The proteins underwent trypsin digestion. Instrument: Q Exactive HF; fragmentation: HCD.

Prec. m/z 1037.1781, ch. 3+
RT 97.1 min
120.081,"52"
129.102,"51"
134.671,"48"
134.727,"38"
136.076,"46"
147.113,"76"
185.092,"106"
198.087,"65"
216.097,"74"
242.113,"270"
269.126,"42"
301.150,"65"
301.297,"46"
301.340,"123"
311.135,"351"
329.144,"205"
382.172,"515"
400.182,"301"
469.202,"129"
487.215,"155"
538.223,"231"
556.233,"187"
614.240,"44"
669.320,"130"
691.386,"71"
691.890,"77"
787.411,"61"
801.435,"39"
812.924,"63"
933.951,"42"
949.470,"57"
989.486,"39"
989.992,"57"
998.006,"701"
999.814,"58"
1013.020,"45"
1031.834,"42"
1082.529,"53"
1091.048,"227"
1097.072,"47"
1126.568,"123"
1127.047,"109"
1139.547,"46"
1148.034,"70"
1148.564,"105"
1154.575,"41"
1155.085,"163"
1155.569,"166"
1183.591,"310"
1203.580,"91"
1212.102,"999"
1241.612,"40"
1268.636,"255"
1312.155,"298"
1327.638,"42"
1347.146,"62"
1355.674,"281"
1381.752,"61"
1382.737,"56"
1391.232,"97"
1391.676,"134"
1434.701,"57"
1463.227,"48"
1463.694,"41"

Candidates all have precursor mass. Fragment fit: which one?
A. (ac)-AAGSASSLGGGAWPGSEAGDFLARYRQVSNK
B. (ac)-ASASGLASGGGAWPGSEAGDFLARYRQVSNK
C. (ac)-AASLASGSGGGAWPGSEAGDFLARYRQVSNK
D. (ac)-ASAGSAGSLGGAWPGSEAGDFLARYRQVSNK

Answer: A
Number of matched b and y ions: 21 for A, 11 for B, 14 for C and 13 for D.

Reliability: 99%
Fragment assignments:
- 120.081: imm(F)
- 129.102: y1-H2O
- 136.076: imm(Y)
- 147.113: y1
- 185.092: b2
- 198.087: int. AGS-H2O
- 216.097: int. AGS
- 242.113: b3
- 301.150: a4
- 311.135: b4-H2O
- 329.144: b4
- 382.172: b5-H2O
- 400.182: b5
- 469.202: b6-H2O
- 487.215: b6
- 556.233: b7-H2O
- 669.320: b8-H2O
- 691.386: y11++
- 691.890: y11++ 13C
- 812.924: y14++
- 949.470: y17++
- 989.486: y18-NH3++
- 989.992: y18-NH3++ 13C
- 998.006: y18++
- 1082.529: y19-NH3++
- 1091.048: y19++
- 1126.568: y20++
- 1155.085: y21++
- 1183.591: y22++
- 1203.580: y23-NH3++
- 1212.102: y23++
- 1268.636: y24++
- 1312.155: y25++
- 1347.146: y26-NH3++
- 1355.674: y26++
- 1381.752: y11
- 1434.701: y28++
- 1463.227: y29++